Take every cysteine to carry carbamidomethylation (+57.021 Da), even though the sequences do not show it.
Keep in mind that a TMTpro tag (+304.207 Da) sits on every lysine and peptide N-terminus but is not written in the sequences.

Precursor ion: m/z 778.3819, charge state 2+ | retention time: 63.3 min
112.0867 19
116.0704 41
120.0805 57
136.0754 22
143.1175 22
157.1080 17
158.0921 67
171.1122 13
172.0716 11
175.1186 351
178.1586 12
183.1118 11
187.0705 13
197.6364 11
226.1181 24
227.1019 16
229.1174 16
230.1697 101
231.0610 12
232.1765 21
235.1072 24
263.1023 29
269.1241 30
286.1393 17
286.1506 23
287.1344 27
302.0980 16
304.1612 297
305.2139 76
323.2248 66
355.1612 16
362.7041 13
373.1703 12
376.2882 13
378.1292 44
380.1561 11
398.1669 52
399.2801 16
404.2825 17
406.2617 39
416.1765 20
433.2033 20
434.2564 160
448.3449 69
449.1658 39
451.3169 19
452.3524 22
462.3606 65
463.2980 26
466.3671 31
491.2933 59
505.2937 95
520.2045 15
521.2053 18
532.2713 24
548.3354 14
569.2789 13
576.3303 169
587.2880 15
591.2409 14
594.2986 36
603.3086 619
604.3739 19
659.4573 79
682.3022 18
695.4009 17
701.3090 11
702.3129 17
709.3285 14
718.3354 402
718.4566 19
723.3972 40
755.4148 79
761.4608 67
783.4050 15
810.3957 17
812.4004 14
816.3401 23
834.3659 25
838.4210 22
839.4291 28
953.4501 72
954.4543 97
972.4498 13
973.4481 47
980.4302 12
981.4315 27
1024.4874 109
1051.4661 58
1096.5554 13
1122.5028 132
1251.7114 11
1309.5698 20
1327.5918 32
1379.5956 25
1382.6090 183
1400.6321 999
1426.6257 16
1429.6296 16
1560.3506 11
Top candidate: EAAFDDAVEER
Reliability: 0.99
Mods: only the fixed ones | Elemental formula: C60[13C]7H103N15[15N]2O25 | Explained intensity: 53% | Bonds covered: 10 of 10 | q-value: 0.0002 | Protein: Histone-binding protein RBBP4 (Rbbp4, Q60972) | Organism: Mus musculus | Neutral mass: 1554.749 Da | Order taken from the database: none
Peaks accounted for: y1 +R (175.1186), y2 +E (304.1612), y3 +E (433.2033), y4 +V (532.2713), y5 +A (603.3086), y6 +D (718.3354), y8 +FD (980.4302), y9 +A (1051.4661), y10 +A (1122.5028), b1 +E (434.2564), b2 +A (505.2937), b3 +A (576.3303), b4 +F (723.3972), b5 +D (838.4210), b6 +D (953.4501), b7 +A (1024.4874), y1-H2O (157.1080), y1-NH3 (158.0921), y2-H2O (286.1506), y2-NH3 (287.1344), y3-NH3 (416.1765), y6-NH3 (701.3090), y7-NH3 (816.3401), a1 (406.2617), a3 (548.3354), a4 (695.4009), AV-CO internal (143.1175), AV internal (171.1122), DA internal (187.0705), VE internal (229.1174), DD internal (231.0610), FD-CO internal (235.1072), FD internal (263.1023), DAV internal (286.1393), DDA internal (302.0980), FDD internal (378.1292), AFDD internal (449.1658), imm(R-NH3) (112.0867), imm(F) (120.0805), cleaved tag (305.2139)

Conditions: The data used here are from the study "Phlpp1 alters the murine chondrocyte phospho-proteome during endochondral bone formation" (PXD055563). Sample from Mus musculus. Experimental condition: material: chondrocytes; extract: total protein (unenriched); fraction: 03. Cleaved with trypsin. The instrument used was Orbitrap Fusion Lumos.